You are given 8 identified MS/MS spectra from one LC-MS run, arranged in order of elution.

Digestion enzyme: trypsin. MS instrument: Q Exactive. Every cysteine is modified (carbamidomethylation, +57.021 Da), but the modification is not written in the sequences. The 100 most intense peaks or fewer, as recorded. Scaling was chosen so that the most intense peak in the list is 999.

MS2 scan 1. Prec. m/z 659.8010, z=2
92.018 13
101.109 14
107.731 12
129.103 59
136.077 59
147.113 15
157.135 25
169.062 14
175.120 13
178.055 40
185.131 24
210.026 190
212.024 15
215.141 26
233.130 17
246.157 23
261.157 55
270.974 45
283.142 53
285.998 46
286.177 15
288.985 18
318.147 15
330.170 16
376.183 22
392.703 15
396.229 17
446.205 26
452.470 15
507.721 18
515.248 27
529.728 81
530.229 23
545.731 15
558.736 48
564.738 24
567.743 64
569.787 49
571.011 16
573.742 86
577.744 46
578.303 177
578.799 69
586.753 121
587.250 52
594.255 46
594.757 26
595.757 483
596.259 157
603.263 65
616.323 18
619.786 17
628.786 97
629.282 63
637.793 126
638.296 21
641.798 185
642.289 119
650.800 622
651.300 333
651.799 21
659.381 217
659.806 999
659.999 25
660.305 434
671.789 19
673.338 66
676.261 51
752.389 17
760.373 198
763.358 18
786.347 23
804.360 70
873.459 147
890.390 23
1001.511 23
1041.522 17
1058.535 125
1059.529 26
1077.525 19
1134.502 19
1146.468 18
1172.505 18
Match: IATNDKYVDGGK with a calcium ion in place of two protons (+37.947 Da); the site is not settled
Confidence: probable, 90%
Assignments: 147.113 [y(1)]; 261.157 [y(3)]; 676.261 [y(6)]; 804.360 [y(7)]; 567.743 [y(10)^2]; 603.263 [y(11)^2]; 185.131 [b(2)]; 286.177 [b(3)]; 515.248 [b(5)]; 529.728 [b(9)^2]; 1172.505 [b(11)]; 586.753 [b(11)^2]; 129.103 [y(1)-H2O]; 786.347 [y(7)-H2O]; 558.736 [y(10)-H2O^2]; 594.255 [y(11)-H2O^2]; 577.744 [b(11)-H2O^2]; 157.135 [a(2)]; 650.800 [prec-H2O^2]; 659.806 [prec^2]; 101.109 [immonium K]; 136.077 [immonium Y]; 530.229 [b(9)^2+i]; 587.250 [b(11)^2+i]; 594.757 [y(11)-H2O^2+i]; 651.300 [prec-H2O^2+i]; 651.799 [prec-H2O^2+2i]; 660.305 [prec^2+i]

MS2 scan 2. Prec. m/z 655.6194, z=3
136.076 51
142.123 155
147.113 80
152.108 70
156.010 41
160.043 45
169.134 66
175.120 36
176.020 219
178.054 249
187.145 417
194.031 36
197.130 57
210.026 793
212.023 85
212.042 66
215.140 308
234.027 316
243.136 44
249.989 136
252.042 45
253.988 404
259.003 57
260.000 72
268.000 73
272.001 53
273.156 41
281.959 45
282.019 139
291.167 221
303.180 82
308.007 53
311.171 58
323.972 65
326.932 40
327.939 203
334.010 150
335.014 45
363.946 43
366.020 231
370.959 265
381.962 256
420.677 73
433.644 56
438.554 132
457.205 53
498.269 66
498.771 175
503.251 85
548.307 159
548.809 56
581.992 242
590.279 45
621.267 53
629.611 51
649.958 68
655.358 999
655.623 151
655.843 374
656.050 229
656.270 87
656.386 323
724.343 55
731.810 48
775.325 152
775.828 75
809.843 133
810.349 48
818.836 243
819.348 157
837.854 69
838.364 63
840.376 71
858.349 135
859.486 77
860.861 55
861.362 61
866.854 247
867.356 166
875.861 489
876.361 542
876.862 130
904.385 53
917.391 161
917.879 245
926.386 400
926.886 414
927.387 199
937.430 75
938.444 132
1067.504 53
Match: LTNSSAIDTSPSYSPDGSK with a calcium ion in place of two protons (+37.947 Da) (unlocalised)
Confidence: probable, 90%
Assignments: 147.113 [y(1)]; 291.167 [y(3)]; 590.279 [y(6)]; 840.376 [y(8)]; 937.430 [y(9)]; 731.810 [y(14)^2]; 775.325 [y(15)^2]; 818.836 [y(16)^2]; 875.861 [y(17)^2]; 926.386 [y(18)^2]; 215.140 [b(2)]; 503.251 [b(5)]; 273.156 [y(3)-H2O]; 809.843 [y(16)-H2O^2]; 866.854 [y(17)-H2O^2]; 917.391 [y(18)-H2O^2]; 917.879 [y(18)-NH3^2]; 197.130 [b(2)-H2O]; 311.171 [b(3)-H2O]; 187.145 [a(2)]; 655.623 [prec^3]; 136.076 [immonium Y]; 775.828 [y(15)^2+i]; 810.349 [y(16)-H2O^2+i]; 867.356 [y(17)-H2O^2+i]; 876.361 [y(17)^2+i]; 876.862 [y(17)^2+2i]; 926.886 [y(18)^2+i]; 927.387 [y(18)^2+2i]

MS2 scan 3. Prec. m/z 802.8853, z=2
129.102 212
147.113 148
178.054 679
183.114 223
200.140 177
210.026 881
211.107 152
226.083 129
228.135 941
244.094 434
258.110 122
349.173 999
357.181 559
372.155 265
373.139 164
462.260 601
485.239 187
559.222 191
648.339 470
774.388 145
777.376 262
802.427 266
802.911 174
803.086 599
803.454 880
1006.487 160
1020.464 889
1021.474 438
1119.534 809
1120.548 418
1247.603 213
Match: INEQVNEEWISDK selected as M+1
Confidence: secure, 99%
Formula: C69H106N18O26
Assignments: 147.113 [y(1)]; 349.173 [y(3)]; 462.260 [y(4)]; 648.339 [y(5)]; 777.376 [y(6)]; 1020.464 [y(8)]; 1119.534 [y(9)]; 1247.603 [y(10)]; 228.135 [b(2)]; 357.181 [b(3)]; 485.239 [b(4)]; 129.102 [y(1)-H2O]; 211.107 [b(2)-NH3]; 200.140 [a(2)]; 226.083 [int NE-H2O]; 244.094 [int NE]; 258.110 [int EQ]; 372.155 [int NEQ]; 373.139 [int NEE]; 1021.474 [y(8)+i]

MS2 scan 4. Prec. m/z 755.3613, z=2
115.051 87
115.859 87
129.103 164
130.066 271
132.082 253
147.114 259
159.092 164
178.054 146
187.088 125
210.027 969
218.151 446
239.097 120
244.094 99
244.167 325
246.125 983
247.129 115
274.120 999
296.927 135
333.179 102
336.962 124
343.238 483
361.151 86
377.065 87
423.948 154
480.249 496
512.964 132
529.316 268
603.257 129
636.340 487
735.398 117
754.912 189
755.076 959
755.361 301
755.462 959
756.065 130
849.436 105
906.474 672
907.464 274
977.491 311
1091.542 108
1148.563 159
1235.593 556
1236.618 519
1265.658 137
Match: SWSGNAGNVGVFDAK selected as M+1
Confidence: secure, 99%
Formula: C66H97N19O22
Assignments: 147.114 [y(1)]; 218.151 [y(2)]; 333.179 [y(3)]; 480.249 [y(4)]; 636.340 [y(6)]; 735.398 [y(7)]; 849.436 [y(8)]; 906.474 [y(9)]; 977.491 [y(10)]; 1091.542 [y(11)]; 1148.563 [y(12)]; 1235.593 [y(13)]; 274.120 [b(2)]; 361.151 [b(3)]; 603.257 [b(6)]; 129.103 [y(1)-H2O]; 246.125 [a(2)]; 159.092 [immonium W]; 247.129 [a(2)+i]

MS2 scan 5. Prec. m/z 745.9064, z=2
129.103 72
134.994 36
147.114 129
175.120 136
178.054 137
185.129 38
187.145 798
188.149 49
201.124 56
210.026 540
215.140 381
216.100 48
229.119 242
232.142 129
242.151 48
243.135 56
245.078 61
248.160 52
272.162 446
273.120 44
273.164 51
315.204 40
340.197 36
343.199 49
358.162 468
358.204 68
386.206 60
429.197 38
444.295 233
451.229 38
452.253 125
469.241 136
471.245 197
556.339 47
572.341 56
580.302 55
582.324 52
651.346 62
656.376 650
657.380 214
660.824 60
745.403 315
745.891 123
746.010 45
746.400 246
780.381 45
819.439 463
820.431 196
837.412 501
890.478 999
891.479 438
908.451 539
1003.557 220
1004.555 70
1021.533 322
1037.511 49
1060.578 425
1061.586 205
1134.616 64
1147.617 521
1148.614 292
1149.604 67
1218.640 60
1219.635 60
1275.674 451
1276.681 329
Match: TLGASGIAYPDLVGR selected as M+1
Confidence: secure, 99%
Formula: C66H108N18O21
Assignments: 175.120 [y(1)]; 232.142 [y(2)]; 444.295 [y(4)]; 656.376 [y(6)]; 819.439 [y(7)]; 890.478 [y(8)]; 1003.557 [y(9)]; 1060.578 [y(10)]; 1147.617 [y(11)]; 1275.674 [y(13)]; 215.140 [b(2)]; 272.162 [b(3)]; 343.199 [b(4)]; 469.241 [b(6)-H2O]; 582.324 [b(7)-H2O]; 187.145 [a(2)]; 315.204 [a(4)]; 745.403 [prec^2]; 185.129 [int IA]; 201.124 [int DL-CO]; 216.100 [int GAS]; 229.119 [int DL]; 242.151 [int LGA]; 273.120 [int GASG]; 188.149 [a(2)+i]; 273.164 [b(3)+i]; 657.380 [y(6)+i]; 891.479 [y(8)+i]; 1004.555 [y(9)+i]; 1061.586 [y(10)+i]; 1148.614 [y(11)+i]; 1276.681 [y(13)+i]

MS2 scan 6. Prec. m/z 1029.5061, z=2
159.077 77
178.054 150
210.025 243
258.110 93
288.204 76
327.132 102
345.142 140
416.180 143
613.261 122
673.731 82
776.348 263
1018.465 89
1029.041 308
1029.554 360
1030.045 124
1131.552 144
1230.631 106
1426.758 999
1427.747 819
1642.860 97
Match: SAADASQPVVIEIADDDVNK selected as M+1
Confidence: probable, 90%
Formula: C86H141N23O35
Assignments: 776.348 [y(7)]; 1018.465 [y(9)]; 1131.552 [y(10)]; 1230.631 [y(11)]; 1426.758 [y(13)]; 159.077 [b(2)]; 345.142 [b(4)]; 416.180 [b(5)]; 327.132 [b(4)-H2O]; 613.261 [b(7)-H2O]; 258.110 [int AAD]

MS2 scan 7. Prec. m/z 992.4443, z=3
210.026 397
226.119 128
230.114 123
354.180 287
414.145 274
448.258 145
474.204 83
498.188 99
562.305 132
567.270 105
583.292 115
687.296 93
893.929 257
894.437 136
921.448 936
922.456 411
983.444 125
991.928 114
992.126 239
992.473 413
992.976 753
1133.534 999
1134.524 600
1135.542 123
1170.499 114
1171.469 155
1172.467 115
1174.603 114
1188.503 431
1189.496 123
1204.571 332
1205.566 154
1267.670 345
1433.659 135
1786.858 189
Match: QGGGMMGGGQQQAPQQTQAPDPFDNPFGK selected as M+1
Confidence: probable, 90%
Formula: C125H188N38O43S2
Assignments: 448.258 [y(4)]; 562.305 [y(5)]; 921.448 [y(8)]; 1133.534 [y(10)]; 567.270 [y(10)^2]; 1204.571 [y(11)]; 1433.659 [y(13)]; 1786.858 [y(16)]; 893.929 [y(16)^2]; 1188.503 [b(13)]; 414.145 [b(5)-NH3]; 1170.499 [b(13)-H2O]; 1171.469 [b(13)-NH3]; 226.119 [int PQ]; 230.114 [int QT]; 354.180 [int PQQ]; 474.204 [int PFDN]; 894.437 [y(16)^2+i]; 922.456 [y(8)+i]; 1172.467 [b(13)-NH3+i]; 1189.496 [b(13)+i]; 1205.566 [y(11)+i]

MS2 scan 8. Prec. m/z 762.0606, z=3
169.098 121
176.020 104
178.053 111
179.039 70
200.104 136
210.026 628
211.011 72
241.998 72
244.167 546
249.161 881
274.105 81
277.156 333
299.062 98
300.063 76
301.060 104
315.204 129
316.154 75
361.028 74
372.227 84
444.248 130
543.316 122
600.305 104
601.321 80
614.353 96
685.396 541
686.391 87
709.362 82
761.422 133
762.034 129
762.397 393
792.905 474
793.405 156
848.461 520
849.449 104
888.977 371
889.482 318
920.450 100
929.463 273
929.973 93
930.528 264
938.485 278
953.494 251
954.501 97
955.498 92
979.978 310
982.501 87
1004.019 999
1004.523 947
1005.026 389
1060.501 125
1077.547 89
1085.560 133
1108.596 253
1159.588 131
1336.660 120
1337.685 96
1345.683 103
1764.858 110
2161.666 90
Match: LYTEGYRVPAGEVYAAVEAPK selected as M+1
Confidence: secure, 99%
Formula: C105H159N25O32
Assignments: 244.167 [y(2)]; 315.204 [y(3)]; 444.248 [y(4)]; 543.316 [y(5)]; 614.353 [y(6)]; 685.396 [y(7)]; 848.461 [y(8)]; 888.977 [y(17)^2]; 953.494 [y(18)^2]; 1004.019 [y(19)^2]; 1085.560 [y(20)^2]; 277.156 [b(2)]; 982.501 [b(8)]; 1336.660 [b(12)]; 709.362 [b(13)-H2O^2]; 249.161 [a(2)]; 169.098 [int PA]; 889.482 [y(17)^2+i]; 1004.523 [y(19)^2+i]; 1005.026 [y(19)^2+2i]